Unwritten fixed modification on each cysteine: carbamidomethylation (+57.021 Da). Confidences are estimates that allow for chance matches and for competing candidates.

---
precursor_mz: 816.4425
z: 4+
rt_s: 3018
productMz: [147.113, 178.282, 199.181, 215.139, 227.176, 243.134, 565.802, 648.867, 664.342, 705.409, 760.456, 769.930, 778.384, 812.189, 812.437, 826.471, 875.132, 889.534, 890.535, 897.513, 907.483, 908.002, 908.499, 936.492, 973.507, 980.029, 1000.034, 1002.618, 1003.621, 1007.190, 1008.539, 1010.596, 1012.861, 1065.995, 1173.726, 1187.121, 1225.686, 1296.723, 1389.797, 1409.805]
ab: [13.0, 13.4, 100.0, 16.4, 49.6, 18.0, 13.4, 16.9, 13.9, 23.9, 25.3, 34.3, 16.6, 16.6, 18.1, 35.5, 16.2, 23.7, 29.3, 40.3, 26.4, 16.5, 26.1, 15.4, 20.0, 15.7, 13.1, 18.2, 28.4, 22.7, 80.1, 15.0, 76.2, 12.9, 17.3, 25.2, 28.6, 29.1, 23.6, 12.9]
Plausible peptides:
* LLTQSPHIGNSVGGSYLELANTLHSAALASLK | 0.99
Elemental formula: C144H236N40O46
Monoisotopic mass: 3261.7357 Da
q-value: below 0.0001
Source protein: Isoform 2 of Colorectal mutant cancer protein (MCC, P23508-2)
Protein positions: 188-219
Species: Homo sapiens
Order not shown by the fragments: T3-Q4, H7-I8, G9-V12, G14-S15, N21-T22, S25-L31
Peaks accounted for: y1 at 147.11, a2 at 199.18, int LT at 215.14, b2 at 227.18, int LE at 243.13, b11-H2O^2+ at 565.80, y13^2+ at 648.87, y14^2+ at 705.41, y8 at 760.46, y15^2+ at 769.93, precursor-NH3^4+ at 812.19, precursor-NH3^4+ M+1 at 812.44, y16^2+ at 826.47, y26^3+ at 875.13, y9 at 897.51, y27^3+ at 907.48, y17^2+ at 908.00, y17^2+ M+1 at 908.50, y28^3+ at 936.49, y19^2+ at 980.03, y20-NH3^2+ at 1000.03, y20^2+ at 1008.54, y10 at 1010.60, y30^3+ at 1012.86, y24^2+ at 1187.12, y12 at 1225.69, y13 at 1296.72, y14 at 1409.81

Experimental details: Species listed for the study: Homo sapiens and Mus musculus. Sample details: genotype: JMJD5 catalytically dead mutant. The protein sample was treated with trypsin for digestion. Spectra were acquired by HCD fragmentation; the instrument was Orbitrap Fusion Lumos.